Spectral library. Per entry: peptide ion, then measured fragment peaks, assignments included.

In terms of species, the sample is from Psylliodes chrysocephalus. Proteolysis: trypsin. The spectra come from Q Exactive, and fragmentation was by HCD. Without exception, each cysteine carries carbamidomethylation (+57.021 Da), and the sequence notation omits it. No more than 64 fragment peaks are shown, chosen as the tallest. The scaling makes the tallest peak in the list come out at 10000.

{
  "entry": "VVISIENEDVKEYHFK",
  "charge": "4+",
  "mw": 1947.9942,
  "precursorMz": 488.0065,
  "mz": [136.076, 147.113, 157.134, 171.149, 173.129, 183.112, 183.149, 185.128, 185.164, 199.144, 201.124, 204.134, 211.143, 213.086, 213.160, 215.140, 226.082, 243.133, 244.093, 275.103, 282.180, 294.181, 296.197, 312.227, 359.121, 360.153, 381.249, 396.200, 399.259, 431.238, 431.734, 432.229, 475.759, 533.274, 573.253, 579.308, 588.264, 588.780, 594.302, 597.797, 602.360, 630.281, 646.292, 653.310, 654.816, 655.809, 694.340, 701.323, 710.332, 710.830, 719.336, 723.349, 733.404, 766.403, 775.882, 791.394, 810.883, 819.394, 851.441, 863.450, 950.507, 1065.535, 1309.611, 1557.421],
  "height": [647, 1345, 1719, 10000, 8687, 626, 906, 1819, 2262, 4993, 3262, 1478, 360, 740, 1171, 1310, 682, 862, 1224, 766, 667, 2268, 377, 654, 716, 602, 1194, 9526, 773, 897, 1123, 6230, 1160, 371, 815, 721, 1197, 599, 1159, 544, 742, 1259, 956, 736, 2688, 621, 1007, 661, 1887, 2332, 4812, 1608, 1110, 1464, 2081, 3337, 1257, 3931, 1384, 1847, 644, 1222, 367, 558],
  "label": ["imm Y", "y1", "", "a2", "int(IS-CO)", "int(IS-H2O)", "", "", "int(VI-CO)", "b2", "int(IS)", "", "", "", "int(VI)", "int(IE-CO)", "int(EN-H2O)", "int(IE)", "int(EN)", "", "", "y2", "", "b3", "int(NED)", "", "b4-H2O", "", "b4", "y3", "", "", "y7 2+", "y8 2+", "", "", "", "", "y4", "y9 2+", "", "", "", "", "y10 2+", "", "", "", "y11-H2O 2+", "y11-NH3 2+", "y11 2+", "y5", "", "", "y12 2+", "", "y13-NH3 2+", "y13 2+", "y6", "", "y7", "y8", "", ""]
}
Chance of being right: 99%

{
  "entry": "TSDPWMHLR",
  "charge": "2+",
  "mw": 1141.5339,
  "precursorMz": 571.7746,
  "mz": [84.081, 86.097, 110.072, 116.071, 125.071, 127.050, 129.102, 130.086, 136.076, 143.081, 145.061, 147.113, 159.091, 161.092, 171.076, 175.119, 177.069, 185.093, 189.087, 203.067, 205.064, 213.086, 214.119, 226.155, 233.092, 246.156, 251.103, 254.151, 256.145, 279.099, 284.139, 286.102, 288.202, 304.114, 317.219, 318.148, 371.693, 385.188, 399.165, 401.166, 415.180, 420.221, 425.262, 476.245, 477.735, 521.251, 539.776, 556.303, 562.768, 589.333, 595.307, 704.360, 724.350, 742.383, 822.409, 825.398, 826.416, 839.435, 867.423, 938.469, 954.460, 982.445, 995.508, 1041.490],
  "height": [347, 1161, 282, 384, 334, 187, 563, 286, 1780, 638, 284, 813, 547, 2236, 1411, 1687, 255, 364, 1578, 193, 847, 373, 322, 211, 286, 229, 471, 324, 1012, 698, 1432, 2014, 1011, 1006, 246, 690, 563, 371, 251, 234, 212, 10000, 2277, 424, 1409, 494, 527, 3027, 379, 454, 343, 491, 295, 2356, 213, 998, 326, 5659, 748, 223, 1101, 385, 184, 193],
  "label": ["", "imm L/I", "imm H", "", "", "", "", "", "", "", "", "", "imm W", "a2", "b2-H2O", "y1", "", "int(DP-CO)", "b2", "int(SD)", "", "int(DP)", "", "", "", "", "", "", "int(PW-CO)", "", "int(PW)", "b3-H2O", "y2", "b3", "", "", "y5 2+", "", "int(DPW)", "b4", "int(PWM)", "y6 2+", "y3", "", "y7 2+", "y8 2+", "", "y4", "p-H2O 2+", "", "", "", "", "y5", "y6-NH3", "", "", "y6", "", "", "y7", "", "", "y8"]
}
Chance of being right: 99%

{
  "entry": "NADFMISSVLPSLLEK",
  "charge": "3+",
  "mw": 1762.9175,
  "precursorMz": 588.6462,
  "mz": [129.102, 143.118, 147.113, 158.092, 159.091, 159.113, 169.061, 169.134, 175.119, 181.097, 183.149, 185.165, 186.088, 187.109, 197.129, 201.123, 209.092, 211.145, 213.160, 225.123, 226.154, 233.164, 235.108, 243.134, 244.166, 263.102, 272.172, 279.115, 280.165, 288.203, 298.177, 301.113, 305.108, 325.187, 343.707, 346.656, 347.171, 353.182, 383.265, 389.238, 394.142, 411.257, 424.218, 441.251, 448.183, 490.311, 502.327, 524.248, 540.305, 579.221, 585.884, 678.926, 686.409, 692.307, 695.480, 744.430, 748.357, 763.359, 799.491, 830.350, 843.398, 898.554, 985.582, 1072.621],
  "height": [2272, 330, 999, 1539, 1702, 1375, 346, 803, 966, 343, 321, 602, 1648, 712, 1223, 645, 722, 744, 1066, 676, 346, 1086, 376, 607, 2277, 754, 875, 352, 1035, 3647, 1479, 727, 715, 775, 2318, 362, 548, 6431, 786, 739, 748, 1222, 1295, 338, 1498, 875, 375, 331, 970, 2664, 773, 1159, 10000, 1247, 1169, 344, 337, 682, 2595, 334, 321, 656, 782, 876],
  "label": ["y1-H2O", "", "y1", "a2", "", "", "b2-NH3", "", "", "", "", "", "b2", "", "", "", "", "", "", "", "", "", "", "", "", "", "", "", "int(LPS-H2O)", "", "int(LPS)", "b3", "", "", "y6 2+", "", "", "", "", "y3", "int(DFM)", "int(LPSL)", "", "", "b4", "", "y4", "", "int(PSLLE)", "b5", "", "", "y6", "b6", "", "", "", "", "y7", "", "", "y8", "y9", "y10"]
}
Chance of being right: 99%

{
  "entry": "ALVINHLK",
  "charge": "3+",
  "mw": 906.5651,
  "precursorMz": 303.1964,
  "mz": [63.297, 70.066, 72.081, 78.940, 83.890, 83.923, 84.082, 86.097, 102.055, 103.055, 110.072, 112.087, 120.081, 129.103, 130.087, 136.076, 147.113, 157.133, 169.133, 173.092, 175.119, 185.129, 185.165, 187.145, 191.119, 201.087, 213.159, 217.136, 221.104, 222.664, 233.165, 235.084, 249.098, 251.150, 252.109, 260.197, 267.110, 279.660, 286.152, 295.162, 305.115, 312.695, 322.186, 335.176, 338.148, 344.183, 345.224, 346.180, 361.244, 362.230, 365.194, 379.700, 397.255, 421.255, 458.310, 478.279, 492.285, 494.274, 511.297, 558.317, 607.344, 619.340, 624.384, 723.442],
  "height": [149, 753, 3748, 125, 158, 133, 591, 9922, 334, 203, 1228, 149, 10000, 726, 668, 134, 1228, 4880, 859, 854, 1210, 841, 3967, 192, 196, 228, 957, 861, 192, 204, 1044, 145, 274, 141, 1148, 704, 179, 2922, 186, 168, 222, 544, 1077, 673, 348, 432, 1898, 129, 928, 594, 1334, 1417, 156, 1536, 634, 183, 770, 580, 1727, 858, 125, 119, 1470, 157],
  "label": ["", "", "imm V", "", "", "", "imm K-NH3", "imm L/I", "", "", "imm H", "", "", "y1-H2O", "y1-NH3", "", "y1", "a2", "", "", "", "b2", "int(LV-CO)", "", "", "", "int(LV)", "", "", "", "", "", "", "int(HL)", "int(NH)", "y2", "", "", "", "", "", "y5 2+", "", "", "", "", "", "", "", "y6 2+", "int(INH)", "", "y3", "", "", "int(INHL)", "", "y4-NH3", "y4", "", "", "", "y5", ""]
}
Chance of being right: 99%

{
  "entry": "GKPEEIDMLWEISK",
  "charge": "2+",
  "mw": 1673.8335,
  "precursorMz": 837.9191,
  "mz": [120.081, 129.102, 130.087, 147.113, 159.091, 169.097, 171.113, 173.129, 186.124, 197.128, 199.108, 204.133, 214.155, 216.134, 227.103, 234.145, 242.150, 244.166, 315.130, 316.128, 347.229, 356.145, 357.251, 421.226, 425.203, 441.236, 469.230, 476.271, 506.280, 541.263, 547.309, 584.255, 654.348, 662.352, 675.274, 694.379, 715.292, 736.360, 745.366, 764.393, 775.434, 788.366, 828.389, 828.913, 829.411, 841.445, 845.439, 898.468, 906.476, 911.463, 1011.547, 1013.492, 1014.463, 1021.502, 1134.587, 1143.500, 1256.586, 1263.627, 1328.622, 1392.672, 1432.678, 1441.715, 1489.726, 1500.700],
  "height": [1926, 6538, 435, 1178, 622, 675, 551, 580, 2900, 559, 1721, 351, 1230, 425, 3086, 2878, 593, 1615, 624, 401, 1437, 3379, 344, 599, 509, 525, 1318, 1299, 939, 390, 629, 1515, 400, 1804, 360, 1105, 538, 962, 10000, 428, 1000, 428, 1079, 527, 583, 728, 371, 1509, 1416, 645, 610, 551, 732, 2588, 1770, 720, 439, 2327, 710, 1334, 357, 361, 3457, 1613],
  "label": ["", "y1-H2O", "y1-NH3", "y1", "imm W", "b2-NH3", "", "", "b2", "", "int(PE-CO)", "", "", "y2-H2O", "int(PE)", "y2", "", "", "", "int(WE)", "y3", "int(PEE)", "", "", "", "", "int(PEEI)", "y4", "", "b5", "", "int(PEEID)", "b6", "y5", "", "", "", "y12-H2O 2+", "y12 2+", "", "y6", "", "", "p-H2O 2+", "p-NH3 2+", "", "", "", "y7", "", "", "b9", "", "y8", "y9", "", "", "y10", "b11", "y11", "", "b12", "y12", ""]
}
Chance of being right: 90%